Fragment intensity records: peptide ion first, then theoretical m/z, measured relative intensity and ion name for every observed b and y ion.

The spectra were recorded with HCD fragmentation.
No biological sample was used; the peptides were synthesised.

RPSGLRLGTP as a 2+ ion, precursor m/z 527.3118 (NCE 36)
116.071 57 y1
217.118 8 y2
334.204 19 b6(2+)
390.746 4 b7(2+)
419.256 5 b8(2+)
449.261 21 y9(2+)
469.780 26 b9(2+)
511.299 11 b5
713.430 8 y7
800.462 32 y8
897.515 100 y9

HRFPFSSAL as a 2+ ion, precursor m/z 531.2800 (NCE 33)
132.102 74 y1
203.139 63 y2
269.648 9 b4(2+)
294.167 42 b2
343.182 52 b5(2+)
386.698 63 b6(2+)
430.214 100 b7(2+)
441.236 26 b3
465.733 38 b8(2+)
685.357 39 b5
768.393 10 y7
772.389 22 b6
859.421 41 b7
924.494 20 y8
930.458 41 b8

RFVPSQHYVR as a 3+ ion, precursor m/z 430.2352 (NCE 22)
175.119 11 y1
250.653 10 b4(2+)
274.187 19 y2
287.658 70 y4(2+)
294.169 8 b5(2+)
304.177 4 b2
351.688 4 y5(2+)
358.198 2 b6(2+)
403.245 62 b3
426.727 62 b7(2+)
437.251 100 y3
443.730 18 y7(2+)
493.264 3 y8(2+)
508.259 15 b8(2+)
557.793 8 b9(2+)
566.799 4 y9(2+)
574.310 96 y4
587.330 30 b5
702.368 10 y5
715.389 71 b6
789.400 8 y6
886.453 7 y7

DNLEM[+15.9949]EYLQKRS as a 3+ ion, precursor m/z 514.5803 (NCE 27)
106.050 1 y1
195.627 1 y3(2+)
230.077 58 b2
259.656 1 y4(2+)
262.151 4 y2
316.198 5 y5(2+)
343.161 6 b3
390.246 4 y3
397.730 8 y6(2+)
462.251 13 y7(2+)
472.204 1 b4
518.305 7 y4
535.769 90 y8(2+)
600.290 94 y9(2+)
631.389 6 y5
656.832 100 y10(2+)
713.853 3 y11(2+)
718.846 5 b11(2+)
794.452 4 y6
923.495 4 y7
1070.530 1 y8

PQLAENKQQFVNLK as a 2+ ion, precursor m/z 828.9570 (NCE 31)
147.113 37 y1
226.119 100 b2
339.203 35 b3
374.240 50 y3
473.308 24 y4
539.282 29 b5
620.377 29 y5
699.362 30 b12(2+)
755.904 38 b13(2+)
781.420 24 b7
1118.632 36 y9
1283.674 23 b11
1318.711 46 y11
1431.795 37 y12

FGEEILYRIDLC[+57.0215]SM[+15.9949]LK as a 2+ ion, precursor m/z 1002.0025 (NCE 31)
147.113 49 y1
205.097 14 b2
260.197 67 y2
334.140 40 b3
407.232 16 y3
463.182 46 b4
494.264 16 y4
576.266 21 b5
689.350 18 b6
767.379 38 y6
770.915 16 y12(2+)
928.950 13 b15(2+)
1008.515 40 b8
1236.626 100 b10
1349.710 40 b11

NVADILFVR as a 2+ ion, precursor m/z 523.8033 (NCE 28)
175.119 2 y1
214.119 25 b2
274.187 1 y2
285.156 6 b3
400.183 4 b4
421.256 6 y3
466.782 1 y8(2+)
513.267 1 b5
534.340 11 y4
626.351 1 b6
647.424 12 y5
762.451 23 y6
833.488 100 y7
932.556 1 y8